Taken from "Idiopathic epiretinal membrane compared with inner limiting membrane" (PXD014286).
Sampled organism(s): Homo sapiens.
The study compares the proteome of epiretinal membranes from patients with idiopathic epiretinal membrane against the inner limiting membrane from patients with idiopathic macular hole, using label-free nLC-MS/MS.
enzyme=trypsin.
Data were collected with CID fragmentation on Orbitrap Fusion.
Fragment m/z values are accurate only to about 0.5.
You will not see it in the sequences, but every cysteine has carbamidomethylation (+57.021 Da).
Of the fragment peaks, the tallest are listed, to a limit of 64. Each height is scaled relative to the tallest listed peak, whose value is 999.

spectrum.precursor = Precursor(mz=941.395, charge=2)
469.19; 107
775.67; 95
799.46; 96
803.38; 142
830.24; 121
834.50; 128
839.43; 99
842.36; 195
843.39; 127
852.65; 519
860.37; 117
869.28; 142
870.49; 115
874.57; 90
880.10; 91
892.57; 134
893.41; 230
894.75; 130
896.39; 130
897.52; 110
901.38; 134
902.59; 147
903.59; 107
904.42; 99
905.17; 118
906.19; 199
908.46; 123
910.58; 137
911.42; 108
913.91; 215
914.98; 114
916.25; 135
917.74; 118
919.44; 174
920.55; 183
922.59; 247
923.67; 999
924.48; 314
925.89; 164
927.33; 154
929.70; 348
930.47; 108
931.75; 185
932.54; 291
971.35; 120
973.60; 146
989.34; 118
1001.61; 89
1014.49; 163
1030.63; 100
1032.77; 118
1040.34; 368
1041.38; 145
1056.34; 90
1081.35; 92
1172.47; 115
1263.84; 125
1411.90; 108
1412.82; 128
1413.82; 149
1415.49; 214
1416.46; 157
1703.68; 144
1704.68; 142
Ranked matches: {"FSTMPFMFCNINNVC": "likely"}
Observed mass: 1880.775 Da
What each peak is:
m/z 893.41: y7
m/z 1040.34: y8
m/z 1415.49: y11
m/z 842.36: b7
m/z 989.34: b8
m/z 1703.68: b14
m/z 971.35: b8-H2O
m/z 932.54: precursor-H2O++
m/z 843.39: b7 isotope
m/z 1041.38: y8 isotope
m/z 1416.46: y11 isotope
m/z 1704.68: b14 isotope